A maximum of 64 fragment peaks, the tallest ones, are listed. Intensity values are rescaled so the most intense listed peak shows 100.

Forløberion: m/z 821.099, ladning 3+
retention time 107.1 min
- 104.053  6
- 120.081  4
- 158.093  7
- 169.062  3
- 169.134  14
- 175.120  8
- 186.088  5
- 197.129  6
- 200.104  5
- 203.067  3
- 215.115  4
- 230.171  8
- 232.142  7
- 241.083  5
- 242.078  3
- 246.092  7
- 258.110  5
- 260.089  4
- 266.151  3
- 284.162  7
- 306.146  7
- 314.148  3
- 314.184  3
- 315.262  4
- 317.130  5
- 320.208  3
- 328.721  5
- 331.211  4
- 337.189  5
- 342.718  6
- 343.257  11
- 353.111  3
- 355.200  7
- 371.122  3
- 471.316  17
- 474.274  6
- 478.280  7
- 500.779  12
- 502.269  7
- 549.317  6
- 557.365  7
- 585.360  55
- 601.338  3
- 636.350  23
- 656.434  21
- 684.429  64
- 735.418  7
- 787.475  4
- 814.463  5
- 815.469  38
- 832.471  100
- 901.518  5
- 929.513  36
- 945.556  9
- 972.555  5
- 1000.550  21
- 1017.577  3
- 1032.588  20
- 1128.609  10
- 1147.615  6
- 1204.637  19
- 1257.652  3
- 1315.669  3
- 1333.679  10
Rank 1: (tmt)-IQNVMNAQEGDSLPVSAFVGR
P(correct): 0.99
Next best: n/a
PTMs: a TMT 6/10/11-plex tag on the N-terminus | Elemental formula: C103[13C]4H174N29[15N]O34S | Theoretical neutral mass: 2460.2634 Da | Intensity explained: 92% | Cleavages seen: 20 of 20 | Protein's organism: Desulfitobacterium hafniense | Measured neutral mass: 2460.275 Da
Interpreted peaks:
- 104.053  6 <imm(M)>
- 120.081  4 <imm(F)>
- 158.093  7 <y1-NH3>
- 169.062  3 <unknown>
- 169.134  14 <PV-CO internal>
- 175.120  8 <y1>
- 186.088  5 <NA internal>
- 197.129  6 <PV internal>
- 200.104  5 <AQ internal>
- 203.067  3 <DS internal>
- 215.115  4 <y2-NH3>
- 230.171  8 <cleaved tag>
- 232.142  7 <y2>
- 241.083  5 <unknown>
- 242.078  3 <GDS-H2O internal>
- 246.092  7 <MN internal>
- 258.110  5 <QE internal>
- 260.089  4 <GDS internal>
- 266.151  3 <PVS-H2O internal>
- 284.162  7 <PVS internal>
- 306.146  7 <SAF internal>
- 314.148  3 <NAQ internal>
- 314.184  3 <y3-NH3>
- 315.262  4 <a1>
- 317.130  5 <MNA internal>
- 320.208  3 <unknown>
- 328.721  5 <unknown>
- 331.211  4 <y3>
- 337.189  5 <unknown>
- 342.718  6 <unknown>
- 343.257  11 <b1>
- 353.111  3 <unknown>
- 355.200  7 <PVSA internal>
- 371.122  3 <unknown>
- 471.316  17 <b2>
- 474.274  6 <unknown>
- 478.280  7 <y4>
- 500.779  12 <unknown>
- 502.269  7 <PVSAF internal>
- 549.317  6 <y5>
- 557.365  7 <a3>
- 585.360  55 <b3>
- 601.338  3 <PVSAFV internal>
- 636.350  23 <y6>
- 656.434  21 <a4>
- 684.429  64 <b4>
- 735.418  7 <y7>
- 787.475  4 <a5>
- 814.463  5 <y8-H2O>
- 815.469  38 <b5>
- 832.471  100 <y8>
- 901.518  5 <a6>
- 929.513  36 <b6>
- 945.556  9 <y9>
- 972.555  5 <a7>
- 1000.550  21 <b7>
- 1017.577  3 <unknown>
- 1032.588  20 <y10>
- 1128.609  10 <b8>
- 1147.615  6 <y11>
- 1204.637  19 <y12>
- 1257.652  3 <b9>
- 1315.669  3 <y13-H2O>
- 1333.679  10 <y13>

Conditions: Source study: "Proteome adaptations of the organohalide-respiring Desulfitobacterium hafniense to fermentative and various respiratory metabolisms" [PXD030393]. This sample is of Desulfitobacterium hafniense DCB-2 origin. Recorded for this sample: strain: DCB-2; material: cells; extract: OFF-Gel peptide fraction; fraction: 02. The proteins had been digested by trypsin. Instrument: Orbitrap Fusion Lumos, HCD.